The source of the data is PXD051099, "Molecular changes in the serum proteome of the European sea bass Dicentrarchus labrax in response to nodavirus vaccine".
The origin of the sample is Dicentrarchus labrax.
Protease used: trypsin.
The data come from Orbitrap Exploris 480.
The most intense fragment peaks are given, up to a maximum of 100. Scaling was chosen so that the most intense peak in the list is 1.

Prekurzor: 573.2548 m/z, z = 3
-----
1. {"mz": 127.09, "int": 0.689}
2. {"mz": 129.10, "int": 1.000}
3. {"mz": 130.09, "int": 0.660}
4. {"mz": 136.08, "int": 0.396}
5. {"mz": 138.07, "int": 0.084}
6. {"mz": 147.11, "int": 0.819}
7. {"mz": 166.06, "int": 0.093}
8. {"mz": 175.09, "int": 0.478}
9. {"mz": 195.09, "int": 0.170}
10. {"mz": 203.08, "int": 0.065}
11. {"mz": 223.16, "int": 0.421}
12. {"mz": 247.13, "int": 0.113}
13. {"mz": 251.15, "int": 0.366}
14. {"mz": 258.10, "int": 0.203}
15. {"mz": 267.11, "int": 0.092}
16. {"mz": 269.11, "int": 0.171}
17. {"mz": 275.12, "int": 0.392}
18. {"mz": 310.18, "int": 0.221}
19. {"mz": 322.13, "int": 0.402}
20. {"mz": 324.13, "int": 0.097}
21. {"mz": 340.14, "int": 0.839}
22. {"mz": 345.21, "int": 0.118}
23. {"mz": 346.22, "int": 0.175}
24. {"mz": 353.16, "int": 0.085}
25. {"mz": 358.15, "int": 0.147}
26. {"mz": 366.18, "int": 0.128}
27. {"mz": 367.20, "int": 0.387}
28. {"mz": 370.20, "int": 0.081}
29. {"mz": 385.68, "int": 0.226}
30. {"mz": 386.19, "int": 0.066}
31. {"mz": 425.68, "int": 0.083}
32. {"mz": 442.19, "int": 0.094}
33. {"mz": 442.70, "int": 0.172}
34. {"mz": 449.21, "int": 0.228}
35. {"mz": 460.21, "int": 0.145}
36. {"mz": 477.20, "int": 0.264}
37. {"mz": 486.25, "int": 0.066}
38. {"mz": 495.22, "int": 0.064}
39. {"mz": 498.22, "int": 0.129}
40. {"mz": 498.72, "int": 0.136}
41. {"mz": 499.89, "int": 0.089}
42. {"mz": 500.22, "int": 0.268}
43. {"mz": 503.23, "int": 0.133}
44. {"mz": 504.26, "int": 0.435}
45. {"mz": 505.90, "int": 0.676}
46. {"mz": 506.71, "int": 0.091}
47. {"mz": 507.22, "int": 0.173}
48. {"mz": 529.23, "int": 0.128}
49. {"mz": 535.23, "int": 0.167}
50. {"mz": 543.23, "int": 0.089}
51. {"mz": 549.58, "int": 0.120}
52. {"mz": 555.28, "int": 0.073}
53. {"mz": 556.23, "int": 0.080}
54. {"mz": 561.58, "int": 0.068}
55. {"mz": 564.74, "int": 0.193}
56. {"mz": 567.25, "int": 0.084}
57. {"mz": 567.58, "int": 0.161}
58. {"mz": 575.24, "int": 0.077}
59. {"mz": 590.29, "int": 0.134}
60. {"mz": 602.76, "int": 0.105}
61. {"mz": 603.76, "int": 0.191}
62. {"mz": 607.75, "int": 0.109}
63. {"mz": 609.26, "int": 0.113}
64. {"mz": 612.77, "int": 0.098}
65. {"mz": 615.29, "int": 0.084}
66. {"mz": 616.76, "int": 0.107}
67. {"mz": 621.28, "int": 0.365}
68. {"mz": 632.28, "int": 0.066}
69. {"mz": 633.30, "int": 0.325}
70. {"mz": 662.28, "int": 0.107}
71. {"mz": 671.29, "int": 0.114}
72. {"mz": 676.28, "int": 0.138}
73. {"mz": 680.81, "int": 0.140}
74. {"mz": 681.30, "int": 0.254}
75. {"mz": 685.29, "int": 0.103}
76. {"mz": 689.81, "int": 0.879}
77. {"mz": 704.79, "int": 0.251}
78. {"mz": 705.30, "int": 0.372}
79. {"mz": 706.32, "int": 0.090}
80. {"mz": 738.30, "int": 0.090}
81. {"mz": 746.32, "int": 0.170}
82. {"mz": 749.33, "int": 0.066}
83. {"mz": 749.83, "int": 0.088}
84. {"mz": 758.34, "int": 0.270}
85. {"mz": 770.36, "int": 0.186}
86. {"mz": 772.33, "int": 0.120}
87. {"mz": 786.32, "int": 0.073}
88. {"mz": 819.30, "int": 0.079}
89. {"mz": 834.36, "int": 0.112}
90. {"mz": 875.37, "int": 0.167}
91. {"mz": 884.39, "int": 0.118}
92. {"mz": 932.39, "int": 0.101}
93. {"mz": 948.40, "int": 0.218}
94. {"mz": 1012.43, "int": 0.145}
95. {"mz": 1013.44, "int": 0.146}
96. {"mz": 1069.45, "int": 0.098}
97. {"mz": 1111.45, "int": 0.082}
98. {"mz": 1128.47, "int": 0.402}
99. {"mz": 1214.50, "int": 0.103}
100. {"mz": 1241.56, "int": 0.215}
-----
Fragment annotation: y1-H2O = 129.10 | y1-NH3 = 130.09 | Y immonium = 136.08 | y1 = 147.11 | a2 = 175.09 | int(HG) = 195.09 | b2 = 203.08 | int(HI-CO) = 223.16 | int(HH-CO) = 247.13 | int(HI) = 251.15 | int(HE) = 267.11 | int(MH) = 269.11 | int(HH) = 275.12 | y2 = 310.18 | b3-H2O = 322.13 | int(EHG) = 324.13 | b3 = 340.14 | b6++ = 353.16 | int(HGY) = 358.15 | int(HID) = 366.18 | y3 = 367.20 | y6++ = 385.68 | y7++ = 442.70 | a4 = 449.21 | y11+++ = 460.21 | b4 = 477.20 | int(HIDE) = 495.22 | y8-H2O++ = 498.22 | y8-NH3++ = 498.72 | int(HHID) = 503.23 | y4 = 504.26 | y12+++ = 505.90 | y8++ = 507.22 | b9++ = 543.23 | y13+++ = 549.58 | y9-NH3++ = 556.23 | y9++ = 564.74 | parent-H2O+++ = 567.25 | parent-NH3+++ = 567.58 | b5 = 590.29 | b10++ = 607.75 | y10-NH3++ = 612.77 | y5-H2O = 615.29 | y10++ = 621.28 | y5 = 633.30 | b11++ = 676.28 | y11-H2O++ = 680.81 | y11-NH3++ = 681.30 | y11++ = 689.81 | b12++ = 704.79 | y12-H2O++ = 749.33 | y12-NH3++ = 749.83 | y12++ = 758.34 | y6 = 770.36 | b13++ = 786.32 | b7 = 834.36 | y7 = 884.39 | b8 = 948.40 | y8 = 1013.44 | y9-NH3 = 1111.45 | y9 = 1128.47 | b10 = 1214.50 | y10 = 1241.56
Possible identities:
- AMHHIDENHEHGYK, 0.99
PTMs: none
Elemental formula: C73H104N24O23S
Share of listed intensity explained: 76%
Cleavages seen: 13 of 13
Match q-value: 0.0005
Protein match: Cystatin fetuin-A-type domain-containing protein (ahsg1, A0A8P4FWC9)
Protein positions: 40-53
Order taken from the database: none